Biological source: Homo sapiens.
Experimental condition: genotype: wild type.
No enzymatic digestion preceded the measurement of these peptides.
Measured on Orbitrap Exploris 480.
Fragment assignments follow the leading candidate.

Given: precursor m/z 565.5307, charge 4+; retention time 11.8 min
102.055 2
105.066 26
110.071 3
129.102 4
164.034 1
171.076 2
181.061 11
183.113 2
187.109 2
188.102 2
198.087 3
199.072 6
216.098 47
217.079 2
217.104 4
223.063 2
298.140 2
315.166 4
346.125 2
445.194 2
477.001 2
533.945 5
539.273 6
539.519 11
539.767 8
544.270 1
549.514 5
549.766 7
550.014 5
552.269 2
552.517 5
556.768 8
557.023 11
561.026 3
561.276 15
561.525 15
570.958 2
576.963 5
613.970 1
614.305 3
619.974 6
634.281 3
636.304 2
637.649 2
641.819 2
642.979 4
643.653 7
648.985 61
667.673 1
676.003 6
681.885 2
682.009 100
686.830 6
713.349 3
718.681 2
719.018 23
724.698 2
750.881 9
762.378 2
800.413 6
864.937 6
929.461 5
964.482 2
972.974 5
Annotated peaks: 102.055 = immonium E, 110.071 = immonium H, 187.109 = internal-VS, 188.102 = a2, 198.087 = b2-18, 199.072 = b2-17, 216.098 = b2, 298.140 = b3-17, 315.166 = b3, 346.125 = internal-SEE, 445.194 = internal-VSEE, 533.945 = y13^3, 561.026 = p-18^4, 561.276 = p-17^4, 561.525 = p-17^4 M+1, 576.963 = y14^3, 614.305 = b16^3, 619.974 = y15^3, 634.281 = y5, 636.304 = y10^2, 648.985 = y16^3, 682.009 = y17^3, 686.830 = y11^2, 724.698 = y18^3, 750.881 = y12^2, 762.378 = y6, 800.413 = y13^2, 864.937 = y14^2, 929.461 = y15^2, 972.974 = y16^2
Best match: SQVSEEVKTRHSEKSQRED, probability 99%
Modified residues: none
Chemical formula: C90H151N31O37
Calculated monoisotopic mass: 2258.0887 Da
Matched intensity: 65%
Bond coverage: 12 of 18
Protein match: Secretogranin-1 (CHGB, P05060)
Residues: 146-164
Protein's organism: Homo sapiens
Neutral mass: 2258.094 Da